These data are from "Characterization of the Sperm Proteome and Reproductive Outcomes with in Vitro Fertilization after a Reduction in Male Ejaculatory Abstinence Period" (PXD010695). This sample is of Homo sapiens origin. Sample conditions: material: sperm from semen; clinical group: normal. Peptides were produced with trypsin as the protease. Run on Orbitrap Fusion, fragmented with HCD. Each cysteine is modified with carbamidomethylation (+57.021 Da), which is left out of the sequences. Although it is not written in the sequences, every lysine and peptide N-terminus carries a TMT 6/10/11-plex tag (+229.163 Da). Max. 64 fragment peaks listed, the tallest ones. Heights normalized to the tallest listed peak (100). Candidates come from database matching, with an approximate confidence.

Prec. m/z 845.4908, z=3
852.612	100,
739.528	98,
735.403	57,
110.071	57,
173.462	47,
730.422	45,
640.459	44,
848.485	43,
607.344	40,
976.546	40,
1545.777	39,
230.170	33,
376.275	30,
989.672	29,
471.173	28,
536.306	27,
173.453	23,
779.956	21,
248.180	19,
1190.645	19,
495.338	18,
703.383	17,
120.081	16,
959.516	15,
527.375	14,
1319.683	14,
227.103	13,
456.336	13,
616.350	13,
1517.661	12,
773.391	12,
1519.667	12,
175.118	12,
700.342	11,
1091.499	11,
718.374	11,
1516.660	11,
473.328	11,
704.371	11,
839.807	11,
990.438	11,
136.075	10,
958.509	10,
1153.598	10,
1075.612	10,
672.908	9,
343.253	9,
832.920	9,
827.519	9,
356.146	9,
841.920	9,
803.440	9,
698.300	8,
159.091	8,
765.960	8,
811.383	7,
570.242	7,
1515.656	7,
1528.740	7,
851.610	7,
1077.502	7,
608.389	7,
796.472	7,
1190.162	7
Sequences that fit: {"LLALVIHPEEDVQIQACK": "almost certain"}
Mods: only the fixed ones
Molecular formula: C108[13C]8H194N26[15N]2O32S
Calculated monoisotopic mass: 2533.4344 Da
Error: +6.4 ppm
Matched intensity: 74%
Source protein: Armadillo repeat-containing protein 12 (ARMC12, Q5T9G4)
Residues: 294-311
Protein's organism: Homo sapiens
Measured neutral mass: 2533.451 Da
Residues whose order the peaks leave open: P8-E9
Peak assignments: {"H immonium": 110.071, "int. PE": 227.103, "cleaved tag": 230.170, "b1": 343.253, "int. PEE": 356.146, "y1": 376.275, "b2": 456.336, "int. PEED": 471.173, "b7^2": 495.338, "b3": 527.375, "y2": 536.306, "int. PEEDV": 570.242, "y3": 607.344, "b9^2": 608.389, "b4": 640.459, "b10^2": 672.908, "int. PEEDVQ": 698.300, "y4-NH3": 718.374, "b11^2": 730.422, "y4": 735.403, "b5": 739.528, "y11^2": 773.391, "b12^2": 779.956, "y12-H2O^2": 832.920, "precursor-NH3^3": 839.807, "y12^2": 841.920, "y5": 848.485, "b6": 852.612, "y6-NH3": 959.516, "y6": 976.546, "b7": 989.672, "y7": 1075.612, "y8": 1190.645, "y9": 1319.683, "y11-NH3": 1528.740, "y11": 1545.777}